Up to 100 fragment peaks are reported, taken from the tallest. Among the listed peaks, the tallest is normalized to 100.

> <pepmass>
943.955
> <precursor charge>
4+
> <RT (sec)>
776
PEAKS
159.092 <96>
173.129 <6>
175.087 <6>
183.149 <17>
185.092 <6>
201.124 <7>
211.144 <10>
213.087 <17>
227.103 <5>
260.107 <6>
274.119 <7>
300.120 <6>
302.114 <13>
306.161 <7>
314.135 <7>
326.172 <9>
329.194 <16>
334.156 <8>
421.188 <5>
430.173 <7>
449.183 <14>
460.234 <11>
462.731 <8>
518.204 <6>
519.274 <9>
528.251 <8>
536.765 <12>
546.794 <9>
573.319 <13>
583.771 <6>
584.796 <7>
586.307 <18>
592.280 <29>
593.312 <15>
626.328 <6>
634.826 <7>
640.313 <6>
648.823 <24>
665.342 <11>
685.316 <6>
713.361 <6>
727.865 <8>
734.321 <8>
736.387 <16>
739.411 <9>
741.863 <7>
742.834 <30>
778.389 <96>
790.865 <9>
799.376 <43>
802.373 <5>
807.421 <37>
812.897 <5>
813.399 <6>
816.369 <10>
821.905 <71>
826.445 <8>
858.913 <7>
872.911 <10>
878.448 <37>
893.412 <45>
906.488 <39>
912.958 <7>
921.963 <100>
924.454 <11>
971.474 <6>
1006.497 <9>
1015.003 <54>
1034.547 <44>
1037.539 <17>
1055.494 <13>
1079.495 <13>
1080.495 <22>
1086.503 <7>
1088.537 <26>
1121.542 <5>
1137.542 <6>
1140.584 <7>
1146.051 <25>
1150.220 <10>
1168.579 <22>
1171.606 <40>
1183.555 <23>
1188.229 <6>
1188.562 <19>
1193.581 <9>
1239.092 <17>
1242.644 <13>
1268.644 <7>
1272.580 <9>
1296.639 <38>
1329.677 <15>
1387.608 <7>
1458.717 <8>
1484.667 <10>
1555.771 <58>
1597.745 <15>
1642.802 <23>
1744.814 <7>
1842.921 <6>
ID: LPDSGLRSPNMQWDFWSLSPESAHQVAYLMGPR
Certainty: 0.99
Modified residues: none | Formula: C169H250N46O49S2 | Share of listed intensity explained: 78% | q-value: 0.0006 | Observed mass: 3771.791 Da
Fragment matches:
159.09 imm. W
173.13 SL-CO internal
183.15 a2
185.09 SP internal
201.12 SL internal
211.14 b2
213.09 PD internal
227.10 PE internal
260.11 MQ internal
274.12 WS internal
300.12 PDS internal
302.11 WD internal
306.16 FW-CO internal
314.14 SPE internal
326.17 b3
329.19 y3
334.16 FW internal
421.19 FWS internal
430.17 QWD internal
449.18 WDF internal
460.23 y4
519.27 b10++
573.32 y5
584.80 b11++
586.31 y10++
626.33 PDSGLR internal
640.31 b12-NH3++
648.82 b12++
665.34 y12++
736.39 y6
739.41 b7
741.86 b13++
778.39 y14++
790.87 b14-NH3++
799.38 b14++
807.42 y7
812.90 y15-H2O++
813.40 y15-NH3++
821.91 y15++
826.45 b8
872.91 b15++
878.45 y16++
906.49 y8
912.96 y17-H2O++
921.96 y17++
1006.50 y18-NH3++
1015.00 y18++
1034.55 y9
1037.54 b10
1088.54 y19++
1137.54 y20-NH3++
1140.58 a11
1146.05 y20++
1168.58 b11
1171.61 y10
1188.23 y31+++
1188.56 y31+++ 13C
1239.09 y21++
1242.64 y11
1268.64 a12
1296.64 b12
1329.68 y12
1458.72 y13
1555.77 y14
1597.75 b14
1642.80 y15
1744.81 b15
1842.92 y17

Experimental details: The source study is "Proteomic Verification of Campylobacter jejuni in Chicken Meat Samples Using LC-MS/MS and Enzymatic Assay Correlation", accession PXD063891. Sample conditions: material: bacterial colonies isolated from retail chicken meat; medium: selective agar, microaerobic, 37 °C; extract: whole-cell lysate, in-gel trypsin digest. Proteins were cut into peptides with trypsin. Analysis was carried out on Orbitrap Exploris 240.